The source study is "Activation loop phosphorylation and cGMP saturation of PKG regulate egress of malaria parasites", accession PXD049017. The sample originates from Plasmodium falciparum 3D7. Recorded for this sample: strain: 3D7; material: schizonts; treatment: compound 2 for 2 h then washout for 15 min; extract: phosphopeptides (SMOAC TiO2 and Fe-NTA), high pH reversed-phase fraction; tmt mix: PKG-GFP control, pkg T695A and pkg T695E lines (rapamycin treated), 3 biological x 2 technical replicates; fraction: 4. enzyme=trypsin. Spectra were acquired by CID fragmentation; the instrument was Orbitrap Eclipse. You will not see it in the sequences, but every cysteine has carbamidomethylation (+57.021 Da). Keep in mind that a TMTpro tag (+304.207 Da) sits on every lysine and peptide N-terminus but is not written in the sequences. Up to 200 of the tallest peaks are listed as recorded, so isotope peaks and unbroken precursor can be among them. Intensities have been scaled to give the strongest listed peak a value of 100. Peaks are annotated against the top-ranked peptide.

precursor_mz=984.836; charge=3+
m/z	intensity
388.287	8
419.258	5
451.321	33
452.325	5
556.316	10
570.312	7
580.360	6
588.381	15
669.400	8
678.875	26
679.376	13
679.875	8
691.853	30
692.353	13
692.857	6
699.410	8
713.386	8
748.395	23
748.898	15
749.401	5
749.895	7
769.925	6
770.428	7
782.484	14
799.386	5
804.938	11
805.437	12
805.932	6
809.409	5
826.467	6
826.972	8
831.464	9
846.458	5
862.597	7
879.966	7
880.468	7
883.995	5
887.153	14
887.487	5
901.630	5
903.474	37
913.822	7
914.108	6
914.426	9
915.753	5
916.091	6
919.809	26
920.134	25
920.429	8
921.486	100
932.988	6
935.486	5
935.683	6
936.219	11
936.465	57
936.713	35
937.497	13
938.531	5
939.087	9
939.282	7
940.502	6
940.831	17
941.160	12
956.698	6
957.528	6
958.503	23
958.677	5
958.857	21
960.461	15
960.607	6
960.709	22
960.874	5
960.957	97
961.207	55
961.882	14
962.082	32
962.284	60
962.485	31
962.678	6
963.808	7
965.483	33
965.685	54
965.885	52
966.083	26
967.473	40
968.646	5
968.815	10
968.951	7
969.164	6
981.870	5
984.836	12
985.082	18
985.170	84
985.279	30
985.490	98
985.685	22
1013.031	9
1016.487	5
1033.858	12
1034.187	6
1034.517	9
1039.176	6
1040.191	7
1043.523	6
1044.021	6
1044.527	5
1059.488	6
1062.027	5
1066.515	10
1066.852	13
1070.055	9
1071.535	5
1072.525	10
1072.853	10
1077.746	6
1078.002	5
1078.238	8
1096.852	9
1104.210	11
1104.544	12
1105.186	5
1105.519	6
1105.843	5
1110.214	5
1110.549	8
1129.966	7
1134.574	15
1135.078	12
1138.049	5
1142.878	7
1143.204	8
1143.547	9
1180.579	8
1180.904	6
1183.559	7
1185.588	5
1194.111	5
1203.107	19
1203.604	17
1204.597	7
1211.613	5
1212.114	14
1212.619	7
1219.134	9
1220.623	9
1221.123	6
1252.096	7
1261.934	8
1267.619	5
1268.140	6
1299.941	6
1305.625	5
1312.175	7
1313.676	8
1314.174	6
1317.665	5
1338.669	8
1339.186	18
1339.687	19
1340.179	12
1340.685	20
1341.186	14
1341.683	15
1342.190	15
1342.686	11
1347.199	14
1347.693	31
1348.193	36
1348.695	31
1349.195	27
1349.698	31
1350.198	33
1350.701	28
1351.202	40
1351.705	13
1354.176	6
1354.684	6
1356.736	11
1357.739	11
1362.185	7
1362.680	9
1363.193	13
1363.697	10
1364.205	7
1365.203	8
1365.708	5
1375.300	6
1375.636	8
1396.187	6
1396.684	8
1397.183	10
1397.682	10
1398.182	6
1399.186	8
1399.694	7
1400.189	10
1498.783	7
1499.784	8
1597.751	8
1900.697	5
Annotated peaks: [(419.26, "b1+"), (451.32, "y1+"), (452.33, "y1+ iso1"), (588.38, "y2+"), (678.88, "b6++"), (679.38, "b6++ iso1"), (679.88, "b6++ iso2"), (699.41, "y3-H2O+"), (713.39, "b7-H3PO4++"), (769.93, "b8-H3PO4++"), (770.43, "b8-H3PO4++ iso1"), (809.41, "b4+"), (826.47, "b9-H3PO4++"), (826.97, "b9-H3PO4++ iso1"), (831.46, "y4+"), (984.84, "prec+++"), (1071.54, "y6-H2O+"), (1072.53, "y6-NH3+"), (1185.59, "y7-H2O+"), (1267.62, "y15++"), (1356.74, "b6+"), (1357.74, "b6+ iso1"), (1498.78, "y10-H3PO4+"), (1499.78, "y10-H3PO4+ iso1")]
Suggested sequence: NFNEKDS(+79.97)LLNEENEHK (confidence 0.90)
Theoretical neutral mass: 2951.4848 Da
Explained intensity: 8%
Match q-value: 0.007
Protein match: Rhoptry protein (PF3D7_1466900, Q8IKG8)
Residues: 312-327
Precursor neutral mass: 2951.486 Da
Order not fixed by the main ion series: F2-E4, K5-D6, S7-E12, N13-E14